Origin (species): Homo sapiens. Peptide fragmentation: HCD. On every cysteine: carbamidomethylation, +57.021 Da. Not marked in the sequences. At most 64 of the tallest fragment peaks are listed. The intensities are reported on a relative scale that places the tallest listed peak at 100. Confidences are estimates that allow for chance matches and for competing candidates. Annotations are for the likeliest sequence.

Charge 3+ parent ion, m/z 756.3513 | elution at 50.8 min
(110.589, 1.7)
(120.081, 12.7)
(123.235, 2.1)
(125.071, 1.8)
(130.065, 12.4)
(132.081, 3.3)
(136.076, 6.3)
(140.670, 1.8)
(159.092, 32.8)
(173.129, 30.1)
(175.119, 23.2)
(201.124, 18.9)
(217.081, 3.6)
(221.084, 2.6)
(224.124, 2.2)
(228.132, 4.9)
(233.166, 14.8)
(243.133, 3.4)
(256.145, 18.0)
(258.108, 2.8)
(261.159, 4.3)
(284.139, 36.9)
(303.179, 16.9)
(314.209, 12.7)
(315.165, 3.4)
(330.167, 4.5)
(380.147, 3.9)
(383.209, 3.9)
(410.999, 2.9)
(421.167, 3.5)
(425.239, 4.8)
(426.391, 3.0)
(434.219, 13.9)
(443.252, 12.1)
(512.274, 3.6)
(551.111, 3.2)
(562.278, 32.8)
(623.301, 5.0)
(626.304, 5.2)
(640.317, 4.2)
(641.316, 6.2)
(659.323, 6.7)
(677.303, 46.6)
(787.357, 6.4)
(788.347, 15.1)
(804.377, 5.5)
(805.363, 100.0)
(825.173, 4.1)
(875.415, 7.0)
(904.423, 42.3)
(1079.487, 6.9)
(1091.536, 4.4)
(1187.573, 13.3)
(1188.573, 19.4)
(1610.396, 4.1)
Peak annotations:
805.363 y6
677.303 y5
904.423 y7
284.139 internal PW
562.278 y4
159.092 imm(W)
173.129 a2
175.119 y1
1188.573 y9+i
201.124 b2
256.145 internal PW-28
303.179 y2
788.347 y6-17
434.219 y3
1187.573 y9
314.209 b3
443.252 b4
875.415 b8-18
1079.487 b10
659.323 b6
787.357 y6-18
136.076 imm(Y)
641.316 b6-18
804.377 y13^2
425.239 b4-18
330.167 internal LES
383.209 internal PWV
380.147 internal SEY
512.274 b5-18
217.081 internal ES
243.133 internal LE
258.108 internal AAD
Peptide: SLLESEYAADPWVQDQMQR with an M+1 precursor
Certainty: very likely
Runners-up: -
Modifications: none
Matched intensity: 84%
Bond coverage: 12 of 18
Measured neutral mass: 2266.032 Da (M+1 peak)
Order not shown by the fragments: S1-L2, S5-E6, Y7-D10, P11-W12